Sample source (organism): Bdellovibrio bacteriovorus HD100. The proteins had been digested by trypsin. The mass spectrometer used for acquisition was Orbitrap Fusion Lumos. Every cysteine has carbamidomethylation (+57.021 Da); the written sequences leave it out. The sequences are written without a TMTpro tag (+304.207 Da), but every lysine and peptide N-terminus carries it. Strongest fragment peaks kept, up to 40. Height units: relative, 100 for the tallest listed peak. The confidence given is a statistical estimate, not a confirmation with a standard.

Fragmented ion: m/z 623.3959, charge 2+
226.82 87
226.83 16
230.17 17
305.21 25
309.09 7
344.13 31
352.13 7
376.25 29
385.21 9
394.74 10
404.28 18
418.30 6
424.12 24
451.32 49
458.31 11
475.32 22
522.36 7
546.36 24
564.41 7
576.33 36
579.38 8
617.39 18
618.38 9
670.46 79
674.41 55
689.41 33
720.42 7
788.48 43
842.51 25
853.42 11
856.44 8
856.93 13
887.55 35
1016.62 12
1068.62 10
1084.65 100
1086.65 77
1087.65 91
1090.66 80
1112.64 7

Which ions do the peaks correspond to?
305.21 = intact tag, 385.21 = int. GDLV, 404.28 = b1, 458.31 = y4, 576.33 = b3, 670.46 = y6, 689.41 = b4, 788.48 = b5, 842.51 = y8, 887.55 = b6

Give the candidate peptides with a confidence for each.
1. VGDLVVIAR, 99%

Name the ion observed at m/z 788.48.
Ion b5 is the peak at m/z 788.48: the first 5 residues (VGDLV), charge 1+.

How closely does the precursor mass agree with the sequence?
The calculated m/z equals 623.3961; accordingly, the error equals -0.4 ppm.

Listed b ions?
b1, b3, b4, b5 and b6.